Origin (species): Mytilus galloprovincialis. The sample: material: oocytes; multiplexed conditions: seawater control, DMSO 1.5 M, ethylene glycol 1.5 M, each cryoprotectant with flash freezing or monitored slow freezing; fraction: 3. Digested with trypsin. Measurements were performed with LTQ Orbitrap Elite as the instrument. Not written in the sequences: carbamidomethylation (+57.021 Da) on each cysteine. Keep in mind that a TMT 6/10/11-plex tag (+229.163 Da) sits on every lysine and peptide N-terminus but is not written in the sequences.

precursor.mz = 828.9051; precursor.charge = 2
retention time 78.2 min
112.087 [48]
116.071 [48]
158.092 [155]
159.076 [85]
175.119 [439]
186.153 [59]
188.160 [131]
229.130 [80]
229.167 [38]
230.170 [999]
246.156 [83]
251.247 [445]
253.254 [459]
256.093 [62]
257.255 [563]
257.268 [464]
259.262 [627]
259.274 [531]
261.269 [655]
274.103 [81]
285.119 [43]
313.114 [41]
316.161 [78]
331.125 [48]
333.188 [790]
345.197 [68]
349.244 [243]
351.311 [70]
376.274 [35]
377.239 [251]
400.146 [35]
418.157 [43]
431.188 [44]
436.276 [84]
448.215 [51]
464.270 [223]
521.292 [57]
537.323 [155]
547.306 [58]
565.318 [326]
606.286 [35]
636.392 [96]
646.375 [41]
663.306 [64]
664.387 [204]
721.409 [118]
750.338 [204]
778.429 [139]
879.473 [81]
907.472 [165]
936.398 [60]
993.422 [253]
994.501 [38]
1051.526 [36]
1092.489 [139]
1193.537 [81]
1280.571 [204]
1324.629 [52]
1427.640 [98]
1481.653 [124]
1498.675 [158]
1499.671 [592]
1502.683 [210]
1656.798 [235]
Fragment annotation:
ion	m/z
y1	175.119
y2	246.156
y3	333.188
y4	448.215
y6	606.286
y7	663.306
y8	750.338
y10	936.398
y11	993.422
y12	1092.489
y13	1193.537
y14	1280.571
b1	377.239
b2	464.270
b3	565.318
b4	664.387
b5	721.409
b6	778.429
b7	907.472
b8	994.501
b9	1051.526
b12	1324.629
y1-17	158.092
y2-17	229.130
y3-17	316.161
y4-17	431.188
b3-18	547.306
b4-18	646.375
a1	349.244
a2	436.276
a3	537.323
a4	636.392
a7	879.473
prec	1656.798
internal SA	159.076
internal GES-18	256.093
internal GES	274.103
internal GGES	331.125
immonium R-17	112.087
tag ion	230.170
Leading candidate: FSTVGGESGSADSAR - very high
Modified residues: only the fixed ones | Elemental formula: C65[13C]4H110N19[15N]O27 | Calculated monoisotopic mass: 1655.7954 Da | Bond coverage: 13 of 14 | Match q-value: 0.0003 | Precursor neutral mass: 1655.796 Da | Order taken from the database: S10-A11